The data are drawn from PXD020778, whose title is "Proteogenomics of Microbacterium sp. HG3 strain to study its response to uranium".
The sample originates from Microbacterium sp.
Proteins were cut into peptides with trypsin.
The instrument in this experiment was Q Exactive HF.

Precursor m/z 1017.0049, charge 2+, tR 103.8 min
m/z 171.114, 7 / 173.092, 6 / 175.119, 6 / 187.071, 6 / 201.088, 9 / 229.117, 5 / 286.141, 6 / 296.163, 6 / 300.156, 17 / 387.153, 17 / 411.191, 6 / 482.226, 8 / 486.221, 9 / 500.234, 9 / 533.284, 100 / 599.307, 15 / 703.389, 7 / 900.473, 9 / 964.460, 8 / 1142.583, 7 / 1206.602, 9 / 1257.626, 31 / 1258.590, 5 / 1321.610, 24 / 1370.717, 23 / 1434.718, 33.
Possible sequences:
1) EAIDAVIDLENM[+15.9949]GLPFNR	0.99
Monoisotopic mass: 2031.9935 Da
Mass error: +0.8 ppm
Matched intensity: 90%
Order taken from the database: E1-A2, I3-A5, L9-E10, N11-M12, G13-L14, P15-N17
Peak annotations:
internal AV	171.11
a2	173.09
y1	175.12
internal DA	187.07
b2	201.09
internal ID	229.12
internal DAV	286.14
b3-H2O	296.16
internal AID	300.16
b4-H2O	411.19
b5-H2O	482.23
b5	500.23
y4	533.28
b6	599.31
y6	703.39
y8-CH4SO	900.47
y8	964.46
y10	1206.60
y11-CH4SO	1257.63
y11	1321.61
y12-CH4SO	1370.72
y12	1434.72